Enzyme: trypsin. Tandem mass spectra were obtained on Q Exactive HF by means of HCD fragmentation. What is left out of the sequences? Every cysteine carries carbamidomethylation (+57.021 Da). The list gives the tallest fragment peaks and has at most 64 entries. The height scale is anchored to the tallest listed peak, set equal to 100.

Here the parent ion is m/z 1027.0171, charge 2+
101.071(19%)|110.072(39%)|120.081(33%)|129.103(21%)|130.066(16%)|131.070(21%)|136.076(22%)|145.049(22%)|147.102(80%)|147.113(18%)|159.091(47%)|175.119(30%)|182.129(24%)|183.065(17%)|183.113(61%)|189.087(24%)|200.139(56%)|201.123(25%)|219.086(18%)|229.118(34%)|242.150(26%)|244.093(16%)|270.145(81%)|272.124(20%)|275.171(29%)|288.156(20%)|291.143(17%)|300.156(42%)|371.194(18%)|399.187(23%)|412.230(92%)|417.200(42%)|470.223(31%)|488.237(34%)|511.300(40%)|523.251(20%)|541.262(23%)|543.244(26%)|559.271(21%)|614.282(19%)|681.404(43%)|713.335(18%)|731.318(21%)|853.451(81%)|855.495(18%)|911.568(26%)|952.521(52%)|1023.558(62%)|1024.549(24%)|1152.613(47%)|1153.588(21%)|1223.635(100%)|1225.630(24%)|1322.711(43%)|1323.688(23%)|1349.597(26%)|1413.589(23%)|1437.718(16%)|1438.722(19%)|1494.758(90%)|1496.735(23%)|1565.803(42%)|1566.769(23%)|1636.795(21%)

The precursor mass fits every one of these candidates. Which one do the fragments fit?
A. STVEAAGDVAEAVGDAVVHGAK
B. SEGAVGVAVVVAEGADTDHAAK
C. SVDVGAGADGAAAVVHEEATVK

A, that is, STVEAAGDVAEAVGDAVVHGAK. Matched b and y ions by option: 20 for A, 4 for B and 1 for C.

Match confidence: 99%
Fragment annotation: 1223.635 is y13; 412.230 is y4; 1494.758 is y16; 853.451 is y9; 270.145 is b3-H2O; 1023.558 is y11; 200.139 is y2-H2O; 952.521 is y10; 1152.613 is y12; 1322.711 is y14; 681.404 is y7; 1565.803 is y17; 300.156 is internal VEA; 417.200 is b4; 511.300 is y5; 110.072 is Imm-H; 488.237 is b5; 229.118 is internal VE; 470.223 is b5-H2O; 275.171 is y3; 201.123 is y2-NH3; 189.087 is b2; 541.262 is b6-H2O; 399.187 is b4-H2O; 731.318 is b8; 559.271 is b6; 129.103 is y1-H2O; 272.124 is internal EAA; 288.156 is b3; 1438.722 is y15 13C; 371.194 is internal VEAA; 147.113 is y1; 244.093 is internal AGD; 1437.718 is y15